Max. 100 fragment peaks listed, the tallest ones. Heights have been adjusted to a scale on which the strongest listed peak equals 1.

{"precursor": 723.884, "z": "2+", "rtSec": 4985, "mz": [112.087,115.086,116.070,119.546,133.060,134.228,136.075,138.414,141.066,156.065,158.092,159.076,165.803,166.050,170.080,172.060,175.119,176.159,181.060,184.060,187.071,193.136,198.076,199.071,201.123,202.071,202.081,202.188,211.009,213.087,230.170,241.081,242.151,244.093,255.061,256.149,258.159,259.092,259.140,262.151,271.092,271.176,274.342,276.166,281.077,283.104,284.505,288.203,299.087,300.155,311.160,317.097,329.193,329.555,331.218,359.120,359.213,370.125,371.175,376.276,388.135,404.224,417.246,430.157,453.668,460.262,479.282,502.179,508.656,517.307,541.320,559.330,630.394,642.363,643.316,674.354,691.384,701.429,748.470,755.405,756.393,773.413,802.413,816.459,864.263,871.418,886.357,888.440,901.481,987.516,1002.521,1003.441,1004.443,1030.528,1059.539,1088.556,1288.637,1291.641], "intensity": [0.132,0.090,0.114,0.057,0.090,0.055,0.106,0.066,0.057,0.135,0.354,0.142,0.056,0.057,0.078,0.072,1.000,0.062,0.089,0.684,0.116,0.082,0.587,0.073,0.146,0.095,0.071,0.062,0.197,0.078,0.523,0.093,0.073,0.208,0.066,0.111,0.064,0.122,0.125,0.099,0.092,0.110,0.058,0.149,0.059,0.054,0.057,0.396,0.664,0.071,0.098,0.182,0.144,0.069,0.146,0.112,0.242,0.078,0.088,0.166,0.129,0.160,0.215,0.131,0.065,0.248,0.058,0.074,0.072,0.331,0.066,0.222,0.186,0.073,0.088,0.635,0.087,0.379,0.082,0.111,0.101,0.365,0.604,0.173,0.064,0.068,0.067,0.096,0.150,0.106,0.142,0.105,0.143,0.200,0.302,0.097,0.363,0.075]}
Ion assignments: 175.119 is y1 | 288.203 is y2 | 417.246 is y3 | 773.413 is y6 | 888.440 is y7 | 987.516 is y8 | 1088.556 is y9 | 359.213 is b1 | 460.262 is b2 | 559.330 is b3 | 674.354 is b4 | 802.413 is b5 | 901.481 is b6 | 1030.528 is b7 | 158.092 is y1-NH3 | 271.176 is y2-NH3 | 755.405 is y6-H2O | 756.393 is y6-NH3 | 871.418 is y7-NH3 | 541.320 is b3-H2O | 331.218 is a1 | 112.087 is Imm-R-NH3 | 230.170 is whole tag
ID: [TMT6plex]-ETVDQVEELR
Match confidence: 0.99
PTMs: a TMT 6/10/11-plex tag on the N-terminus
Calculated monoisotopic mass: 1445.7565 Da
Explained intensity: 38%
Bond coverage: 9 of 9
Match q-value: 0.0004
Organism: Homo sapiens
Residues whose order the peaks leave open: none

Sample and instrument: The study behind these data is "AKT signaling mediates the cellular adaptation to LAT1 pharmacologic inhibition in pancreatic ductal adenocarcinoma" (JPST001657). Species of origin: Homo sapiens. Sample conditions: strain: MIA PaCa-2; material: cells. The proteins underwent trypsin digestion. These spectra were measured on Q Exactive.